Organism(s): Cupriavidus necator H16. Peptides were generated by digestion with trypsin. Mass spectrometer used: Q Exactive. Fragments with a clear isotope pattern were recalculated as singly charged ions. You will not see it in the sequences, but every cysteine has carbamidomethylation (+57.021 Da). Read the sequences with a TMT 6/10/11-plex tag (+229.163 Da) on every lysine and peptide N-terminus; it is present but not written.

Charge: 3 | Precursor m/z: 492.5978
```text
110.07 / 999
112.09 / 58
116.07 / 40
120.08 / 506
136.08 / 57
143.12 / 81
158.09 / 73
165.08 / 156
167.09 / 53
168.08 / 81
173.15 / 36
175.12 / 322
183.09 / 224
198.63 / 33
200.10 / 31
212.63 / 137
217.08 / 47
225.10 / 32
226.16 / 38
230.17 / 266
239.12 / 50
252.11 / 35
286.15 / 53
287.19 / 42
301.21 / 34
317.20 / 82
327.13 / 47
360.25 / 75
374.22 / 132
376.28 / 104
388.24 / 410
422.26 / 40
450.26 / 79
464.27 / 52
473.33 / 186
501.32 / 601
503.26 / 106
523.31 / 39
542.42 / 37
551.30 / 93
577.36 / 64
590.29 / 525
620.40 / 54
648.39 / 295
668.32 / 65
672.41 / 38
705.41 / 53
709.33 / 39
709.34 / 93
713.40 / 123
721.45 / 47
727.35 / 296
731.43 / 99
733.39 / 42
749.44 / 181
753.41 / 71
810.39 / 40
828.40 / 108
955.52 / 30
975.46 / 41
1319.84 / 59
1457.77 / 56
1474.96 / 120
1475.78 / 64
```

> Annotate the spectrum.
175.12: y1 +R
374.22: y3 +AQ
503.26: y4 +E
590.29: y5 +S
727.35: y6 +H
828.40: y7 +T
975.46: y8 +F
317.20: b1 +S
388.24: b2 +A
501.32: b3 +I
648.39: b4 +F
749.44: b5 +T
158.09: y1-17
286.15: y2-17
709.34: y6-18
810.39: y7-18
731.43: b5-18
955.52: b7-18
360.25: a2
473.33: a3
620.40: a4
721.45: a5
1475.78: parent
200.10: int. AQ
217.08: int. SE
225.10: int. HS
239.12: int. TH
110.07: Imm-H
112.09: Imm-R-17
120.08: Imm-F
230.17: cleaved tag

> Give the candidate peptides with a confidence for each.
  SAIFTHSEAQR: secure